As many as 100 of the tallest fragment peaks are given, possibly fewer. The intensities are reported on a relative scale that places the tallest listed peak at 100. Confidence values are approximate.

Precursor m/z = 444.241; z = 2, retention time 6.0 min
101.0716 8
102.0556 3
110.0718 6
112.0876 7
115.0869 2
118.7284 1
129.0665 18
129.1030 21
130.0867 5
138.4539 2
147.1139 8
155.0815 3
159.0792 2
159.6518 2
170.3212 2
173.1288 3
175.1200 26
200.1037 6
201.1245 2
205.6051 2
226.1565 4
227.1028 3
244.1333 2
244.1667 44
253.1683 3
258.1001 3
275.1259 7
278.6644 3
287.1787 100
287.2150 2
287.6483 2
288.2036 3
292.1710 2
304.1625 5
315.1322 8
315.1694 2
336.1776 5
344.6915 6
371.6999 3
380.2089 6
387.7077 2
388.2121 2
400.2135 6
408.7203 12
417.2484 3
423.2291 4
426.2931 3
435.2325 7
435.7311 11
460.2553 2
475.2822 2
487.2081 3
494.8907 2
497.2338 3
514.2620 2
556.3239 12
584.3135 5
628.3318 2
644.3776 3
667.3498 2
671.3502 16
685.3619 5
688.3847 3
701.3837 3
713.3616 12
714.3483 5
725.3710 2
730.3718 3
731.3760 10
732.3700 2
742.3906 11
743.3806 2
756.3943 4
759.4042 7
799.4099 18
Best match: AGADIRER
Confidence: 0.99
Also possible: nothing close
Monoisotopic mass: 886.4621 Da
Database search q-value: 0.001
Observed mass: 886.467 Da
Residues the ladder does not order: I5-R6
Assignments: 175.1200: y1 | 304.1625: y2 | 287.1787: y4++ | 688.3847: y5 | 344.6915: y5++ | 759.4042: y6 | 380.2089: y6++ | 408.7203: y7++ | 129.0665: b2 | 200.1037: b3 | 315.1322: b4 | 584.3135: b6 | 713.3616: b7 | 556.3239: y4-NH3 | 278.6644: y4-NH3++ | 671.3502: y5-NH3 | 336.1776: y5-NH3++ | 742.3906: y6-NH3 | 371.6999: y6-NH3++ | 799.4099: y7-NH3 | 400.2135: y7-NH3++ | 101.0716: a2 | 685.3619: a7 | 435.2325: precursor-H2O++ | 435.7311: precursor-NH3++ | 514.2620: DIRE internal | 102.0556: imm(E) | 112.0876: imm(R-NH3)

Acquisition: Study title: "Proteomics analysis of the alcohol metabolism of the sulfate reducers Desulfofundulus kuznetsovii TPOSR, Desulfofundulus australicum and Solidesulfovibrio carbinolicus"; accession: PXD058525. Sample conditions: material: cells; genotype: wild type; treatment: electron donor: ethanol; dose: 20 mM; medium: sulfate basal medium with cobalt and vitamin B12; time: mid-exponential phase. Protease used: trypsin. Instrument: Orbitrap Exploris 480; fragmentation: HCD.